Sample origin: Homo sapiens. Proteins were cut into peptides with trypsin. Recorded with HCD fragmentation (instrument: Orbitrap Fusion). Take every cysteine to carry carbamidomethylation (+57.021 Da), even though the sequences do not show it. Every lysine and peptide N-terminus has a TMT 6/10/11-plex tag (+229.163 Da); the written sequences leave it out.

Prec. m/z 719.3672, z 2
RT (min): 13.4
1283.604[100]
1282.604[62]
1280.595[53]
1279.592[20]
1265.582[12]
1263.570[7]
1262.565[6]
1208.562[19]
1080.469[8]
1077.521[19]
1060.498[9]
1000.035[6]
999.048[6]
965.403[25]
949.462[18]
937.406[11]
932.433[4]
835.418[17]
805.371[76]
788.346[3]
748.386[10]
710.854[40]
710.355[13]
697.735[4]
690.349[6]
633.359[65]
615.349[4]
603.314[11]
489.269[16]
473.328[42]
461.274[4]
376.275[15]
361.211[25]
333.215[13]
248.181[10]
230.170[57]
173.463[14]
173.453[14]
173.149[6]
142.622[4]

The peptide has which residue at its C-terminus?
Lysine (K)

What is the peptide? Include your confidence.
* MQNSDCPK, 99%

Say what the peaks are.
ion	m/z
intact tag	230.17
a1	333.22
b1	361.21
y1	376.28
a2	461.27
y2	473.33
b2	489.27
b3	603.31
y3-18	615.35
y3	633.36
b4	690.35
parent-18^2	710.36
parent-17^2	710.85
y4	748.39
b5-17	788.35
b5	805.37
y5	835.42
y6-17	932.43
a6	937.41
y6	949.46
b6	965.40
y7-17	1060.50
y7	1077.52

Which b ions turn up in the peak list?
b1, b2, b3, b4, b5 and b6.

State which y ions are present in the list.
y1, y2, y3, y4, y5, y6 and y7.

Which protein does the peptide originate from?
Probable inactive ribonuclease-like protein 13 (RNASE13, Q5GAN3), residues 63 to 70.

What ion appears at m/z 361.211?
The peak at m/z 361.211 belongs to b1, i.e. the first residue (M), charge 1+.